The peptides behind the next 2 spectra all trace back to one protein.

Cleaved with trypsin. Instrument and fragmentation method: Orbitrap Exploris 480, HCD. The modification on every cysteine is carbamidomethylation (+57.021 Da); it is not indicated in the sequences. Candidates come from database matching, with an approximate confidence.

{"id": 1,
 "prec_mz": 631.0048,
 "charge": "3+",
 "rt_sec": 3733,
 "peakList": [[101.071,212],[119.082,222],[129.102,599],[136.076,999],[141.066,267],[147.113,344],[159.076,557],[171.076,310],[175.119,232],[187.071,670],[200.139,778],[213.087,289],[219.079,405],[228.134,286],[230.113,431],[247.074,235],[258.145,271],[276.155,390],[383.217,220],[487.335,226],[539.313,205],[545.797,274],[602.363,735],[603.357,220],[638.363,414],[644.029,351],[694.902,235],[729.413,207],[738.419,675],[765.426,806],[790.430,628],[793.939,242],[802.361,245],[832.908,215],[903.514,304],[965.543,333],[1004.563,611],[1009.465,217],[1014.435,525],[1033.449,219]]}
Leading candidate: GETQSLATVTLGTKLDEK
Posterior probability: 99%
Explained peaks: y14^2+ 738.419 | b2 187.071 | y7 790.430 | y9 1004.563 | y1-18 129.102 | a2 159.076 | y12^2+ 638.363 | y2 276.155 | y1 147.113 | y8 903.514 | y2-18 258.145 | y15-17^2+ 793.939 | y13^2+ 694.902 | imm. Q 101.071 | y14-18^2+ 729.413

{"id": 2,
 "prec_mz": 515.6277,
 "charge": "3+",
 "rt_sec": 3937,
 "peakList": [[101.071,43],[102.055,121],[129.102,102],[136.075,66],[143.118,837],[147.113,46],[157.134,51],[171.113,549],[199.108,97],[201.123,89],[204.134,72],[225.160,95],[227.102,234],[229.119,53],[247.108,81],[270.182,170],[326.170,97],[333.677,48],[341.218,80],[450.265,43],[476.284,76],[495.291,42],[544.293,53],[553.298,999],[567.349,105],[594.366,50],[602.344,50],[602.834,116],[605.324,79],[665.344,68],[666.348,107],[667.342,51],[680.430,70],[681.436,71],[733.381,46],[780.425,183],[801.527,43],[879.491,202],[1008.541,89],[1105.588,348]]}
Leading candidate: GIVAVPEVGEVYKGK
Posterior probability: 99%
Explained peaks: y10^2+ 553.298 | a2 143.118 | b2 171.113 | y10 1105.588 | internal PE 227.102 | y8 879.491 | y7 780.425 | b3 270.182 | imm. E 102.055 | y11^2+ 602.834 | y1-18 129.102 | internal PE-28 199.108 | internal VPE 326.170 | y9 1008.541 | internal EV-28 201.123 | b4 341.218 | y2 204.134 | imm. Y 136.075 | y10-18^2+ 544.293 | internal EV 229.119 | y5 594.366 | y1 147.113 | y4 495.291
Likely also present: KPIDLLEQESLTR/3 at m/z 514.62, with y4 476.284 | b5 567.349 | y5 605.324 | b6 680.430 | y6 733.381

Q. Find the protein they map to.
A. Polyribonucleotide nucleotidyltransferase (pnp, A0A6N2RIY3, Bacteroides intestinalis).

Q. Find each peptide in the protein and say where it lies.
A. GETQSLATVTLGTKLDEK (350-367), GIVAVPEVGEVYKGK (621-635).

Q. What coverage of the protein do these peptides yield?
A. 33/714 residues (5%).